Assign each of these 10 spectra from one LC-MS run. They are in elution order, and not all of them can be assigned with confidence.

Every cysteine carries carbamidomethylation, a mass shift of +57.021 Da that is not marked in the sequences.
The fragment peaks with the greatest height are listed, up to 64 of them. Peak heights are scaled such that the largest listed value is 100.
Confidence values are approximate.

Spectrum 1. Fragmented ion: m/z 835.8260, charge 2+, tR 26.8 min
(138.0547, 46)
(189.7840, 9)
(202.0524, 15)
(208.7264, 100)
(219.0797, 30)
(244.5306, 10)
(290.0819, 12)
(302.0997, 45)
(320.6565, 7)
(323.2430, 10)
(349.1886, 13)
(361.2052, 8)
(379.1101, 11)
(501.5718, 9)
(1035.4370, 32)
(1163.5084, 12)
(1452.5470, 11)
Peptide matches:
- AM[Oxidation]CEQNEANEEAMK (confidence 90%)
Theoretical neutral mass: 1669.6382 Da
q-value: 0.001
Peak identities:
(138.0547, 46) [unassigned]
(189.7840, 9) [unassigned]
(202.0524, 15) [unassigned]
(208.7264, 100) [unassigned]
(219.0797, 30) [b2+]
(244.5306, 10) [unassigned]
(290.0819, 12) [unassigned]
(302.0997, 45) [unassigned]
(320.6565, 7) [unassigned]
(323.2430, 10) [unassigned]
(349.1886, 13) [y3+]
(361.2052, 8) [unassigned]
(379.1101, 11) [b3+]
(501.5718, 9) [unassigned]
(1035.4370, 32) [y9+]
(1163.5084, 12) [y10+]
(1452.5470, 11) [unassigned]

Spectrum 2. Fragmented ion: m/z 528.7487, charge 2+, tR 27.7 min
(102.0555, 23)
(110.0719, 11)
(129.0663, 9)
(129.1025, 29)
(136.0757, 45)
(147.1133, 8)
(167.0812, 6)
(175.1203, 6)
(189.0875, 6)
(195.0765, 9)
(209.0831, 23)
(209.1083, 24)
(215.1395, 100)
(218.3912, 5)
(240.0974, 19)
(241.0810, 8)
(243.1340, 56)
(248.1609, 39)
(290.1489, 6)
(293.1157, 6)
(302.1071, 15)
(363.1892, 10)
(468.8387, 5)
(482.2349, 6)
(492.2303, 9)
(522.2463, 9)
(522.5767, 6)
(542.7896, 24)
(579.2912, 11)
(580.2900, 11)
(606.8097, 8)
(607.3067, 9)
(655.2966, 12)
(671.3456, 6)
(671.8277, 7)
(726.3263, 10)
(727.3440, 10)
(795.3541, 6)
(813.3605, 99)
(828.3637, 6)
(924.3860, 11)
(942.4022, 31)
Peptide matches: unidentified

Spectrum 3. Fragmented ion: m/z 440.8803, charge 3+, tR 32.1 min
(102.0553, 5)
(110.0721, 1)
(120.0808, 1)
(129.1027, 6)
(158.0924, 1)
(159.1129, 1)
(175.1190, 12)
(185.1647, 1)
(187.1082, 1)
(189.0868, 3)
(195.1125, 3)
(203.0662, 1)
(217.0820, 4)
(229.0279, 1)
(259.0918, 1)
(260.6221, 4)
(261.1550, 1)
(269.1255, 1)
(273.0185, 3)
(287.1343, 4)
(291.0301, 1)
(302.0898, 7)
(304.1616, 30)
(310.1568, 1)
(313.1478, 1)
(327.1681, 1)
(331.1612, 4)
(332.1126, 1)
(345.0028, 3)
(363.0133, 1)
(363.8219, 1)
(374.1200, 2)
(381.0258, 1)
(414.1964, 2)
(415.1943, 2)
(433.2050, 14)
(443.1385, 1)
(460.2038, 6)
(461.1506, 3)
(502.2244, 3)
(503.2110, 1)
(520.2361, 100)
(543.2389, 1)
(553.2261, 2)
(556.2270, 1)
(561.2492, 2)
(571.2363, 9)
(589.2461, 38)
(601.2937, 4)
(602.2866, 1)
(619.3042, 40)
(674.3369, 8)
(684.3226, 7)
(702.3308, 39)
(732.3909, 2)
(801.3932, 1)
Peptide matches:
- KSDEEIVSEER (confidence 99%)
Theoretical neutral mass: 1319.6205 Da
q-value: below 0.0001
Peak identities:
(102.0553, 5) [immonium E]
(110.0721, 1) [unassigned]
(120.0808, 1) [unassigned]
(129.1027, 6) [unassigned]
(158.0924, 1) [y1-NH3+]
(159.1129, 1) [int(VS-CO)]
(175.1190, 12) [y1+]
(185.1647, 1) [unassigned]
(187.1082, 1) [int(VS)]
(189.0868, 3) [int(SE-CO)]
(195.1125, 3) [unassigned]
(203.0662, 1) [int(SD)]
(217.0820, 4) [int(SE)]
(229.0279, 1) [unassigned]
(259.0918, 1) [int(EE)]
(260.6221, 4) [y4++]
(261.1550, 1) [unassigned]
(269.1255, 1) [unassigned]
(273.0185, 3) [unassigned]
(287.1343, 4) [y2-NH3+]
(291.0301, 1) [unassigned]
(302.0898, 7) [unassigned]
(304.1616, 30) [y2+]
(310.1568, 1) [y5++]
(313.1478, 1) [b3-H2O+]
(327.1681, 1) [unassigned]
(331.1612, 4) [b3+]
(332.1126, 1) [unassigned]
(345.0028, 3) [unassigned]
(363.0133, 1) [unassigned]
(363.8219, 1) [unassigned]
(374.1200, 2) [int(DEE)]
(381.0258, 1) [unassigned]
(414.1964, 2) [unassigned]
(415.1943, 2) [y3-H2O+]
(433.2050, 14) [y3+]
(443.1385, 1) [unassigned]
(460.2038, 6) [b4+]
(461.1506, 3) [int(SDEE)]
(502.2244, 3) [y4-H2O+]
(503.2110, 1) [y4-NH3+]
(520.2361, 100) [y4+]
(543.2389, 1) [unassigned]
(553.2261, 2) [unassigned]
(556.2270, 1) [unassigned]
(561.2492, 2) [a5+]
(571.2363, 9) [b5-H2O+]
(589.2461, 38) [b5+]
(601.2937, 4) [y5-H2O+]
(602.2866, 1) [unassigned]
(619.3042, 40) [y5+]
(674.3369, 8) [a6+]
(684.3226, 7) [b6-H2O+]
(702.3308, 39) [b6+]
(732.3909, 2) [y6+]
(801.3932, 1) [b7+]

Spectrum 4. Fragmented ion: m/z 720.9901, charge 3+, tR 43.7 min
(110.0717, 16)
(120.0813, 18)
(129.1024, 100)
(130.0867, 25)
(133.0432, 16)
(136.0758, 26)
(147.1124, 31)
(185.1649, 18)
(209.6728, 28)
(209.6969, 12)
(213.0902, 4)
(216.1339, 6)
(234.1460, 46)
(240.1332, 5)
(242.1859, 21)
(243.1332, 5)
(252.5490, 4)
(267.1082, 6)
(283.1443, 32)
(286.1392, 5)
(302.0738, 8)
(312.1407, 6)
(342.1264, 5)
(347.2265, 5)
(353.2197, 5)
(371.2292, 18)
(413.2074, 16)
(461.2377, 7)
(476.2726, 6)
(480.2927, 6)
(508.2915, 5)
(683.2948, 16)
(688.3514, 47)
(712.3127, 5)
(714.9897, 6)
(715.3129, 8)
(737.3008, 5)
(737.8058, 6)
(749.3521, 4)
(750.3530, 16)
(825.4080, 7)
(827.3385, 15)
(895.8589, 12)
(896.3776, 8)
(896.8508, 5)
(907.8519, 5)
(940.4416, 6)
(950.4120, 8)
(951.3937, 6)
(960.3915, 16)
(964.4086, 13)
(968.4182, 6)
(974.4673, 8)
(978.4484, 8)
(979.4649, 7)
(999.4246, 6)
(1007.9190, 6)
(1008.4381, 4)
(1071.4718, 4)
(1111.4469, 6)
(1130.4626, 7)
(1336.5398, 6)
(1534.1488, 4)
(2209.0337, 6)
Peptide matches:
- LKEHMQYCMDHPDEISK (confidence 99%)
Theoretical neutral mass: 2159.9438 Da
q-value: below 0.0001
Peak identities:
(110.0717, 16) [immonium H]
(120.0813, 18) [unassigned]
(129.1024, 100) [y1-H2O+]
(130.0867, 25) [y1-NH3+]
(133.0432, 16) [immonium C(cam)]
(136.0758, 26) [immonium Y]
(147.1124, 31) [y1+]
(185.1649, 18) [unassigned]
(209.6728, 28) [unassigned]
(209.6969, 12) [unassigned]
(213.0902, 4) [unassigned]
(216.1339, 6) [y2-H2O+]
(234.1460, 46) [y2+]
(240.1332, 5) [unassigned]
(242.1859, 21) [b2+]
(243.1332, 5) [int(EI)]
(252.5490, 4) [unassigned]
(267.1082, 6) [int(EH)]
(283.1443, 32) [unassigned]
(286.1392, 5) [unassigned]
(302.0738, 8) [unassigned]
(312.1407, 6) [unassigned]
(342.1264, 5) [int(PDE)]
(347.2265, 5) [y3+]
(353.2197, 5) [b3-H2O+]
(371.2292, 18) [b3+]
(413.2074, 16) [y7++]
(461.2377, 7) [unassigned]
(476.2726, 6) [y4+]
(480.2927, 6) [a4+]
(508.2915, 5) [b4+]
(683.2948, 16) [y16+++]
(688.3514, 47) [y6+]
(712.3127, 5) [unassigned]
(714.9897, 6) [prec-H2O+++]
(715.3129, 8) [prec-NH3+++]
(737.3008, 5) [b11++]
(737.8058, 6) [b11++ M+1]
(749.3521, 4) [unassigned]
(750.3530, 16) [b6-NH3+]
(825.4080, 7) [y7+]
(827.3385, 15) [y13++]
(895.8589, 12) [y14++]
(896.3776, 8) [unassigned]
(896.8508, 5) [unassigned]
(907.8519, 5) [b14++]
(940.4416, 6) [y8+]
(950.4120, 8) [unassigned]
(951.3937, 6) [y15-H2O++]
(960.3915, 16) [y15++]
(964.4086, 13) [b15++]
(968.4182, 6) [unassigned]
(974.4673, 8) [unassigned]
(978.4484, 8) [unassigned]
(979.4649, 7) [unassigned]
(999.4246, 6) [b16-NH3++]
(1007.9190, 6) [b16++]
(1008.4381, 4) [unassigned]
(1071.4718, 4) [y9+]
(1111.4469, 6) [unassigned]
(1130.4626, 7) [unassigned]
(1336.5398, 6) [b10+]
(1534.1488, 4) [unassigned]
(2209.0337, 6) [unassigned]

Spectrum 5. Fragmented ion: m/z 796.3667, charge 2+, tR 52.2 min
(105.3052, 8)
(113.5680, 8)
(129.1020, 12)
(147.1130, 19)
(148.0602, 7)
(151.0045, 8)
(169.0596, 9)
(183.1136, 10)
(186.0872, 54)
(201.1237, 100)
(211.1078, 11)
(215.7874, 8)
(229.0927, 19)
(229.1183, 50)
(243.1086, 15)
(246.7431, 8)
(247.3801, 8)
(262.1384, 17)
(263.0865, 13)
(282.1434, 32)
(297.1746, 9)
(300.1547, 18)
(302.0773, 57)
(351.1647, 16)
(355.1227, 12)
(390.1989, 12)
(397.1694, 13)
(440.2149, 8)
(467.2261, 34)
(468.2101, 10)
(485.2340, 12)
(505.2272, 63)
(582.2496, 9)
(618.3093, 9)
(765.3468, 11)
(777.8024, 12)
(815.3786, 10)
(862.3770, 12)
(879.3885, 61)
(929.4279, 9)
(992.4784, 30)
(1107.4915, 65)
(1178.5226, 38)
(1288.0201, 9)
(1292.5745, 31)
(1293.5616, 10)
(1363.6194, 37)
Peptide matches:
- EVANADLNM[Oxidation]IDQDK (confidence 99%)
Theoretical neutral mass: 1590.7196 Da
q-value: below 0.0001
Peak identities:
(105.3052, 8) [unassigned]
(113.5680, 8) [unassigned]
(129.1020, 12) [y1-H2O+]
(147.1130, 19) [y1+]
(148.0602, 7) [unassigned]
(151.0045, 8) [unassigned]
(169.0596, 9) [unassigned]
(183.1136, 10) [unassigned]
(186.0872, 54) [int(AN)]
(201.1237, 100) [a2+]
(211.1078, 11) [b2-H2O+]
(215.7874, 8) [unassigned]
(229.0927, 19) [unassigned]
(229.1183, 50) [b2+]
(243.1086, 15) [unassigned]
(246.7431, 8) [unassigned]
(247.3801, 8) [unassigned]
(262.1384, 17) [y2+]
(263.0865, 13) [unassigned]
(282.1434, 32) [b3-H2O+]
(297.1746, 9) [unassigned]
(300.1547, 18) [b3+]
(302.0773, 57) [unassigned]
(351.1647, 16) [unassigned]
(355.1227, 12) [unassigned]
(390.1989, 12) [y3+]
(397.1694, 13) [b4-NH3+]
(440.2149, 8) [unassigned]
(467.2261, 34) [b5-H2O+]
(468.2101, 10) [b5-NH3+]
(485.2340, 12) [b5+]
(505.2272, 63) [y4+]
(582.2496, 9) [b6-H2O+]
(618.3093, 9) [y5+]
(765.3468, 11) [y6+]
(777.8024, 12) [unassigned]
(815.3786, 10) [unassigned]
(862.3770, 12) [unassigned]
(879.3885, 61) [y7+]
(929.4279, 9) [unassigned]
(992.4784, 30) [y8+]
(1107.4915, 65) [y9+]
(1178.5226, 38) [y10+]
(1288.0201, 9) [unassigned]
(1292.5745, 31) [y11+]
(1293.5616, 10) [unassigned]
(1363.6194, 37) [y12+]

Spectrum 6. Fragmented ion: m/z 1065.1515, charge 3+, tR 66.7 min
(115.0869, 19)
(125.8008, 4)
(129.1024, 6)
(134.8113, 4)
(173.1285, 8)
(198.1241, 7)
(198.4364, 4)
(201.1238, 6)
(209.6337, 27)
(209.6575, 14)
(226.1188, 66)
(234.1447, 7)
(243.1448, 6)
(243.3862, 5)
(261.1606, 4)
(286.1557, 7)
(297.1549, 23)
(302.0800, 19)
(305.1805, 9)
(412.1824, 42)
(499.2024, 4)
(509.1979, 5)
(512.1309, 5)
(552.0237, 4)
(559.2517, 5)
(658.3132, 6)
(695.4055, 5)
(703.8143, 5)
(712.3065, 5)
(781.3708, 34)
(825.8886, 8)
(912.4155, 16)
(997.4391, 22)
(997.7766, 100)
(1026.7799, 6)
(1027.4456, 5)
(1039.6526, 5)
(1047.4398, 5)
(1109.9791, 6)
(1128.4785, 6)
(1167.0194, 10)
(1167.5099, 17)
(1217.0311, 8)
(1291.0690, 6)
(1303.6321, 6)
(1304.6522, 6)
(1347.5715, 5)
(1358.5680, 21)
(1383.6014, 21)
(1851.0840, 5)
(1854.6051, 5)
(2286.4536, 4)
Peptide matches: no peptide assigned

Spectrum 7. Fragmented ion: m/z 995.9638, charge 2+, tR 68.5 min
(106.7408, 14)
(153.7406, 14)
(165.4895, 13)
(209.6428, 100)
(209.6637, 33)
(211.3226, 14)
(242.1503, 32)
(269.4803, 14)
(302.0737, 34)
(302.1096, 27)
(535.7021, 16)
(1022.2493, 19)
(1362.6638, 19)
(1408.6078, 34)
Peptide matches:
- IQVQNPIVEM[Oxidation]DGDEMTR (confidence 35%)
- IQVQNPIVEMDGDEM[Oxidation]TR (confidence 25%)
Peak identities, taking the likeliest candidate:
(106.7408, 14) [unassigned]
(153.7406, 14) [unassigned]
(165.4895, 13) [unassigned]
(209.6428, 100) [unassigned]
(209.6637, 33) [unassigned]
(211.3226, 14) [unassigned]
(242.1503, 32) [b2+]
(269.4803, 14) [unassigned]
(302.0737, 34) [unassigned]
(302.1096, 27) [unassigned]
(535.7021, 16) [unassigned]
(1022.2493, 19) [unassigned]
(1362.6638, 19) [unassigned]
(1408.6078, 34) [y12+]

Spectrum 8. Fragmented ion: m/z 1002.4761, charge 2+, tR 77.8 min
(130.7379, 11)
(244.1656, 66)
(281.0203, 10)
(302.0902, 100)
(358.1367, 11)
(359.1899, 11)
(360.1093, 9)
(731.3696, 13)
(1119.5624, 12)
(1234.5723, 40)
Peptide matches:
- VENQDAIDAAM[Oxidation]VGMLADPK (confidence 90%)
Theoretical neutral mass: 2002.9340 Da
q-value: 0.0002
Peak identities:
(130.7379, 11) [unassigned]
(244.1656, 66) [y2+]
(281.0203, 10) [unassigned]
(302.0902, 100) [unassigned]
(358.1367, 11) [unassigned]
(359.1899, 11) [y3+]
(360.1093, 9) [unassigned]
(731.3696, 13) [y7+]
(1119.5624, 12) [unassigned]
(1234.5723, 40) [y12+]

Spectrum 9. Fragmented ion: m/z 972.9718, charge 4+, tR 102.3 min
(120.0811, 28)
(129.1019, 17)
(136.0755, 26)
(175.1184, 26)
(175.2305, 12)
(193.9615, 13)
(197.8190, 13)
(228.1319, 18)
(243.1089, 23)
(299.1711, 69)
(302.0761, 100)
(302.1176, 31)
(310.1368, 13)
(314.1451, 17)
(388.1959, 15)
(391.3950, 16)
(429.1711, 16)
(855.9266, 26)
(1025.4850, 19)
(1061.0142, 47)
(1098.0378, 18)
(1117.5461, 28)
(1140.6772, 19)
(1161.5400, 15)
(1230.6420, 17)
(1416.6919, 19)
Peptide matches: no reliable match

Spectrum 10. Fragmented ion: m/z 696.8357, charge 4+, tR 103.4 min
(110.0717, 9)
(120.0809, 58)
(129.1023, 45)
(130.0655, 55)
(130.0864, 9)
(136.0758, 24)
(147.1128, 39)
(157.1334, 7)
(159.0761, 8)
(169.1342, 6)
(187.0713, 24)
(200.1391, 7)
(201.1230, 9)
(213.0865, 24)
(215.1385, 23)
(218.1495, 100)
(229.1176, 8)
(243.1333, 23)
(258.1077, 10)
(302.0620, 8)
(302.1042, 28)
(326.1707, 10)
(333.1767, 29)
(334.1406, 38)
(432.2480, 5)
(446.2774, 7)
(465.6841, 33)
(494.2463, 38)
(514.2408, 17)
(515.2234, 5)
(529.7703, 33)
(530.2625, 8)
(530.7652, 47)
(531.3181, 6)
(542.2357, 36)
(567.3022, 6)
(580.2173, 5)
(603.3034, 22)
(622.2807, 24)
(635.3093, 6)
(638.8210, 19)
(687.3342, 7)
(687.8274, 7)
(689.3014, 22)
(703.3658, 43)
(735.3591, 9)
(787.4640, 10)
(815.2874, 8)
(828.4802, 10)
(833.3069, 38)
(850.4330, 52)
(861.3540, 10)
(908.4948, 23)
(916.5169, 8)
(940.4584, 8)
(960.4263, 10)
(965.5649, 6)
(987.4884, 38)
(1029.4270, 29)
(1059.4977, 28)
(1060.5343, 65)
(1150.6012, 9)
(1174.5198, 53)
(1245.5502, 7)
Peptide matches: none found
Seems to contain ions of: DAFAHFGDVVDAK (2+), giving 147.1128 is y1+; 187.0713 is b2+; 218.1495 is y2+; 333.1767 is y3+; 334.1406 is b3+; 432.2480 is y4+; 542.2357 is b5+; 689.3014 is b6+; 703.3658 is y7+; 850.4330 is y8+; 861.3540 is b8+; 960.4263 is b9+; 987.4884 is y9+; 1174.5198 is b11+; 1245.5502 is b12+

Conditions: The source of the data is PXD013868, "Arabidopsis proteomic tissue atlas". Sample species: Arabidopsis thaliana. Tissues homogenized, trypsin digested; full proteome fractionated by hydrophilic strong anion exchange (24 fractions), phosphopeptides IMAC-enriched and basic RP fractionated; native SEC (Superose 6, 80 fractions); DDA on Q Exactive HF. Recorded for this sample: strain: Columbia-0; genotype: wild type. The proteins had been digested by trypsin. The measurements used Q Exactive HF as the mass spectrometer and HCD for fragmentation.